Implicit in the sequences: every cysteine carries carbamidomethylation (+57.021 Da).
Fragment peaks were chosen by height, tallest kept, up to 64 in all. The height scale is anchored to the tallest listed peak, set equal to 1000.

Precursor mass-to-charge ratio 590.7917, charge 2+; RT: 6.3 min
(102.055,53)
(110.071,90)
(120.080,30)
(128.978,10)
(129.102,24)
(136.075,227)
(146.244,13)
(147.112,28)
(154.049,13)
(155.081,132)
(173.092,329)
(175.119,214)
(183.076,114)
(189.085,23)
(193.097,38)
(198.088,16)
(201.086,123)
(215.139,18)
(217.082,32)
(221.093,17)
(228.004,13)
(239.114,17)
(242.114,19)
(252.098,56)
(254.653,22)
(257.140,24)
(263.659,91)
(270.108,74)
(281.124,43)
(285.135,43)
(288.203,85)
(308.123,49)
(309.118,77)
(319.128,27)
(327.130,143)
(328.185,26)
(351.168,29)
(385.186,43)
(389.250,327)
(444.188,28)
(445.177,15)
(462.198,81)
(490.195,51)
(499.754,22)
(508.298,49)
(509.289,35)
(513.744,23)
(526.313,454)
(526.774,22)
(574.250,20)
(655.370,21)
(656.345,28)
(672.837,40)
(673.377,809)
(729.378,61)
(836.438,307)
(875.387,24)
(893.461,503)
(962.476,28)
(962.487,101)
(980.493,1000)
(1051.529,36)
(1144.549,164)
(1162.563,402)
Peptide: EASGYFHTLR [0.99]
Calculated mass: 1179.5673 Da; Backbone bonds with an ion: 9 of 9; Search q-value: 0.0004; Neutral mass: 1179.569 Da
Fragment assignments: y8+ (980.493); y5+ (673.377); y7+ (893.461); y4+ (526.313); a2+ (173.092); y3+ (389.250); y6+ (836.438); imm Y (136.075); y1+ (175.119); b4-H2O+ (327.130); b2+ (201.086); b2-H2O+ (183.076); y8-H2O+ (962.487); imm H (110.071); y2+ (288.203); b3-H2O+ (270.108); a1+ (102.055); b5-H2O+ (490.195); y4-H2O+ (508.298); SGY internal (308.123); FH internal (285.135); GY-CO internal (193.097); y9+ (1051.529); imm F (120.080); y5-NH3+ (656.345); y5-H2O++ (328.185); FH-CO internal (257.140); y5-H2O+ (655.370); TL internal (215.139); HT internal (239.114); GY internal (221.093)

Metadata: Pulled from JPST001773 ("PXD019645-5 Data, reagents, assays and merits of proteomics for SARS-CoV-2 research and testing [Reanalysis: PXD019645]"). The proteins underwent trypsin digestion. Acquisition instrument: Orbitrap Fusion Lumos.